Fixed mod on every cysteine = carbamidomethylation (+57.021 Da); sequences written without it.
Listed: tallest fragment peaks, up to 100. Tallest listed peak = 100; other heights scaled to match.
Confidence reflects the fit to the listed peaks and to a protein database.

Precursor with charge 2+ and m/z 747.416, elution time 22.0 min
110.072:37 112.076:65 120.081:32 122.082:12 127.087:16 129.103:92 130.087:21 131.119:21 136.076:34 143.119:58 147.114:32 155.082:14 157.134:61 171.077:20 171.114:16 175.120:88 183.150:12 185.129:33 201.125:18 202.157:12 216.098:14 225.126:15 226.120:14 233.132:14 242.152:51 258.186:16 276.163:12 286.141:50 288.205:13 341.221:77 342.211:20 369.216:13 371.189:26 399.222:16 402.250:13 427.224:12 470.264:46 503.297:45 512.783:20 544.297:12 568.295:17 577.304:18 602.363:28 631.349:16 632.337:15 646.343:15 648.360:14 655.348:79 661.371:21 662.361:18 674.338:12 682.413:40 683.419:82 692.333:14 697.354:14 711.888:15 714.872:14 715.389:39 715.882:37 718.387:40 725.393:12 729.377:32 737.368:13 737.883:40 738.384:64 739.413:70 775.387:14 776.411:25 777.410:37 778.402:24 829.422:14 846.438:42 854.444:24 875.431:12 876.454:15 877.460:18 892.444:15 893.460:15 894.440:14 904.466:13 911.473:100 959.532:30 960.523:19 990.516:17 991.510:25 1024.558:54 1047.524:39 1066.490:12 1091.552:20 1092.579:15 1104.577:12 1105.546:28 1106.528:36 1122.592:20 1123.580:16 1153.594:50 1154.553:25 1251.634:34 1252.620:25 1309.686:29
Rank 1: AIK[Formyl]ELGDHVTNLR - 90%
Formula: C64H108N20O21
Calculated monoisotopic mass: 1492.7998 Da
Matched intensity: 38%
Backbone bonds with an ion: 12 of 12
Protein: Ferritin heavy chain (FTH1, P02794)
Precursor neutral mass: 1492.817 Da
Ion assignments:
110.072: imm. H
157.134: a2
175.120: y1
185.129: b2
286.141: internal LGD
288.205: y2
341.221: b3
402.250: y3
470.264: b4
503.297: y4
512.783: y9++
568.295: y10-H2O++
577.304: y10++
602.363: y5
646.343: y11-H2O++
655.348: y11++
711.888: y12++
739.413: y6
854.444: y7
875.431: b8-NH3
892.444: b8
893.460: y8-H2O
894.440: y8-NH3
911.473: y8
991.510: b9
1024.558: y9
1092.579: b10
1153.594: y10
1309.686: y11

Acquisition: Organism of origin: Homo sapiens. The sample: material: kidney biopsy, formalin-fixed paraffin-embedded; clinical group: focal segmental glomerulosclerosis (children). Proteins were cut into peptides with trypsin. Instrument = Q Exactive HF; fragmentation = HCD.